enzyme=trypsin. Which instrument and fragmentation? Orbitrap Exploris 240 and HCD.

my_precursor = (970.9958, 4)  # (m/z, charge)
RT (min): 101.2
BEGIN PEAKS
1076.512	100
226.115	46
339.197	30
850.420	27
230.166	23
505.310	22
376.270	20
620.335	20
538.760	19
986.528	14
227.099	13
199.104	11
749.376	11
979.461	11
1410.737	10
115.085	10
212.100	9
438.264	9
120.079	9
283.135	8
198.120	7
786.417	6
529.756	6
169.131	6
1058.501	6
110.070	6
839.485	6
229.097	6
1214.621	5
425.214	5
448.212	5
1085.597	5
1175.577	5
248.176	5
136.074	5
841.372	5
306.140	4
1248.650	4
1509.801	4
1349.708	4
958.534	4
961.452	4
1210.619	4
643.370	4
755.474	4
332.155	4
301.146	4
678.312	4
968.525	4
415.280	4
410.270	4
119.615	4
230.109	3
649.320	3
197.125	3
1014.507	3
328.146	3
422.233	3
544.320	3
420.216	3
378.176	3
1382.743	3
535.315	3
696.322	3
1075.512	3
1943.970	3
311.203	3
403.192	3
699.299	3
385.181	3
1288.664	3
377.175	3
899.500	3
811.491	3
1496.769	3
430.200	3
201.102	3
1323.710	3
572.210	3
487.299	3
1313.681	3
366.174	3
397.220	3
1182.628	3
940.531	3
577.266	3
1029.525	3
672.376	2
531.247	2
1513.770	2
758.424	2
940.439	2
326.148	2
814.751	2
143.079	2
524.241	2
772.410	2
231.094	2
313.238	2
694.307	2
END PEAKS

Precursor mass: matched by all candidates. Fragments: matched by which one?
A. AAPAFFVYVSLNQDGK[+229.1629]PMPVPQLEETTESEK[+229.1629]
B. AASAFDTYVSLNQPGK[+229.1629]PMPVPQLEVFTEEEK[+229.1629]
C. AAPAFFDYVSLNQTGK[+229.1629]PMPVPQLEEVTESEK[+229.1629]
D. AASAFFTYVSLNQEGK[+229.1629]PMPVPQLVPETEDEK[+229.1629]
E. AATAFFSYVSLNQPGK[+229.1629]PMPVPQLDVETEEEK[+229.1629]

D, which is AASAFFTYVSLNQEGK[+229.1629]PMPVPQLVPETEDEK[+229.1629].

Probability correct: 0.99
Peaks accounted for:
115.085 → a2
120.079 → immonium F
136.074 → immonium Y
143.079 → b2
169.131 → int. PV-CO
197.125 → int. PV
198.120 → int. PQ-CO
199.104 → int. PE-CO
201.102 → int. PM-CO
212.100 → b3-H2O
226.115 → int. PQ
227.099 → int. PE
229.097 → int. PM
230.109 → b3
230.166 → intact tag
231.094 → int. ET
283.135 → b4-H2O
301.146 → b4
306.140 → int. SAF
326.148 → int. PMP
328.146 → int. PET
339.197 → int. PQL
366.174 → int. AFF
376.270 → y1
377.175 → int. ASAF
415.280 → int. GK[+229.1629]
420.216 → a5
422.233 → int. PVPQ
425.214 → int. PMPV
430.200 → b5-H2O
438.264 → int. VPQL
448.212 → b5
487.299 → y2-H2O
505.310 → y2
529.756 → y7-H2O^2+
535.315 → int. PVPQL
538.760 → y7^2+
544.320 → int. EGK[+229.1629]
572.210 → int. PETED
577.266 → b6-H2O
620.335 → y3
643.370 → int. GK[+229.1629]PM
672.376 → int. QEGK[+229.1629]
678.312 → b7-H2O
696.322 → b7
749.376 → y4
841.372 → b8-H2O
850.420 → y5
940.439 → b9-H2O
961.452 → y6-H2O
979.461 → y6
1058.501 → y7-H2O
1076.512 → y7
1175.577 → y8
1288.664 → y9
1513.770 → y11
1943.970 → b16